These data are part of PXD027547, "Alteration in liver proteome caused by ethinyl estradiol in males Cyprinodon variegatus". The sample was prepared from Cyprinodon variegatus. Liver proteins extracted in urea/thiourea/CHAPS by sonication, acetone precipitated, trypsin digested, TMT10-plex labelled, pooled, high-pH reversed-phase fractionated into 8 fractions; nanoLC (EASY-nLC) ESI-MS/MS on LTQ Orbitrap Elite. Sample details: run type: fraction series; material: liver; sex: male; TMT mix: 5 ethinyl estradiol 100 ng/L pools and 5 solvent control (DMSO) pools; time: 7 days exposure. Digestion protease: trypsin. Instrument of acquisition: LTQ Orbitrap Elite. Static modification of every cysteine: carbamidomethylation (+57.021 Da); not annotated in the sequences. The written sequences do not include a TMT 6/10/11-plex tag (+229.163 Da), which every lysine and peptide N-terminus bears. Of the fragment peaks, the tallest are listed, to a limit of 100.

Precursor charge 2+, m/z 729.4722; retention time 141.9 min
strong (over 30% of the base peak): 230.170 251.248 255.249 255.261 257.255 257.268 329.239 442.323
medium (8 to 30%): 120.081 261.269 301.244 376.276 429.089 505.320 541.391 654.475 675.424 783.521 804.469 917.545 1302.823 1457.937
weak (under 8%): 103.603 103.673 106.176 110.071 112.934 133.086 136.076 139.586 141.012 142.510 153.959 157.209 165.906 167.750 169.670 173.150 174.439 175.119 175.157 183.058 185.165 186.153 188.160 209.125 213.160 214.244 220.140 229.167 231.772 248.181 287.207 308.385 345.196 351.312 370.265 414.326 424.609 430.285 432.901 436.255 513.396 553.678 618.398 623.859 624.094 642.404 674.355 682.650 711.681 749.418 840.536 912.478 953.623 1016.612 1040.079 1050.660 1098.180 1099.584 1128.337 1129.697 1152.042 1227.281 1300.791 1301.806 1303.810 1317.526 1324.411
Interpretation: VLVLEGLEK
Est. probability: 99%
PTMs: only the fixed ones; Calculated monoisotopic mass: 1456.9271 Da; From protein: von Willebrand factor A domain-containing protein 8 (A0A3Q2E0A9); Protein positions: 102-110; Taxon: Cyprinodon variegatus; Precursor neutral mass: 1456.930 Da; Order taken from the database: none
Assignments: y1 376.276, y2 505.320, y3 618.398, y4 675.424, y5 804.469, y6 917.545, y7 1016.612, y8 1129.697, b1 329.239, b2 442.323, b3 541.391, b4 654.475, b5 783.521, b6 840.536, b7 953.623, a1 301.244, a2 414.326, a3 513.396, precursor 1457.937, cleaved tag 230.170